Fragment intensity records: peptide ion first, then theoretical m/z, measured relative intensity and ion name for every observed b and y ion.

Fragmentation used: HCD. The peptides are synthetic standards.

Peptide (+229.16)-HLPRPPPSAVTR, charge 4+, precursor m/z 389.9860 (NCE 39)
175.119, 23% <y1>;
184.118, 12% <b1 2+>;
240.660, 4% <b2 2+>;
245.161, 5% <b4 3+>;
276.167, 28% <y2>;
277.511, 19% <b5 3+>;
367.229, 100% <b1>;
375.235, 23% <y3>;
415.764, 22% <b5 2+>;
446.272, 19% <y4>;
464.290, 3% <b6 2+>;
480.313, 13% <b2>;
512.816, 2% <b7 2+>;
533.304, 18% <y5>;
539.312, 4% <y10 2+>;
556.332, 6% <b8 2+>;
630.357, 5% <y6>;
727.410, 1% <y7>;
733.467, 1% <b4>;
824.462, 4% <y8>

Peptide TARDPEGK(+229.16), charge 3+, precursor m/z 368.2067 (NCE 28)
173.092, 4% <b2>;
188.642, 3% <y1 2+>;
217.152, 3% <y2 2+>;
222.614, 24% <b4 2+>;
271.140, 6% <b5 2+>;
329.193, 6% <b3>;
330.200, 4% <y4 2+>;
335.661, 1% <b6 2+>;
376.276, 22% <y1>;
433.297, 100% <y2>;
444.220, 45% <b4>;
465.764, 16% <y6 2+>;
501.283, 25% <y7 2+>;
541.273, 19% <b5>;
562.340, 12% <y3>;
659.393, 7% <y4>;
670.315, 2% <b6>;
774.419, 2% <y5>

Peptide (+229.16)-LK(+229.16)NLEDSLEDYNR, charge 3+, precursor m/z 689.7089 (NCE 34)
175.119, 29% <y1>;
289.162, 4% <y2>;
343.254, 10% <b1>;
350.760, 11% <b2 2+>;
407.781, 22% <b3 2+>;
452.225, 83% <y3>;
464.323, 22% <b4 2+>;
528.845, 33% <b5 2+>;
567.252, 14% <y4>;
586.358, 100% <b6 2+>;
629.874, 32% <b7 2+>;
686.416, 22% <b8 2+>;
696.295, 9% <y5>;
750.937, 21% <b9 2+>;
808.451, 86% <b10 2+>;
814.555, 2% <b3>;
862.936, 10% <y12 2+>;
889.982, 6% <b11 2+>;
896.411, 32% <y7>;
947.004, 12% <b12 2+>;
1011.438, 10% <y8>;
1140.480, 7% <y9>;
1253.564, 2% <y10>;
1367.607, 2% <y11>

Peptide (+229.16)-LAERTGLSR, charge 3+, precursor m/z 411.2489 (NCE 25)
175.119, 65% <y1>;
262.151, 20% <y2>;
267.156, 10% <y5 2+>;
343.254, 25% <b1>;
345.206, 100% <y6 2+>;
350.221, 65% <b4 2+>;
375.235, 20% <y3>;
400.745, 15% <b5 2+>;
414.291, 40% <b2>;
429.256, 15% <b6 2+>;
432.257, 65% <y4>;
445.246, 20% <y8 2+>;
485.798, 55% <b7 2+>;
529.314, 90% <b8 2+>;
533.304, 85% <y5>;
543.334, 70% <b3>

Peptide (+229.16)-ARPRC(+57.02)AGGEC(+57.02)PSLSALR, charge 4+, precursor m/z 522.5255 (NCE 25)
175.119, 7% <y1>;
229.158, 1% <b2 2+>;
280.182, 2% <y5 2+>;
288.203, 3% <y2>;
359.240, 9% <y3>;
372.224, 43% <y7 2+>;
395.543, 17% <b9 3+>;
446.272, 61% <y4>;
448.887, 100% <b10 3+>;
452.239, 6% <y8 2+>;
481.238, 10% <b11 3+>;
499.779, 1% <b7 2+>;
510.249, 68% <b12 3+>;
528.290, 2% <b8 2+>;
547.943, 22% <b13 3+>;
559.356, 36% <y5>;
576.954, 11% <b14 3+>;
592.811, 18% <b9 2+>;
600.633, 3% <b15 3+>;
638.328, 3% <b16 3+>;
646.388, 23% <y6>;
672.827, 17% <b10 2+>;
743.441, 51% <y7>;
764.869, 18% <b12 2+>;
821.411, 3% <b13 2+>;
900.446, 2% <b15 2+>;
903.472, 3% <y8>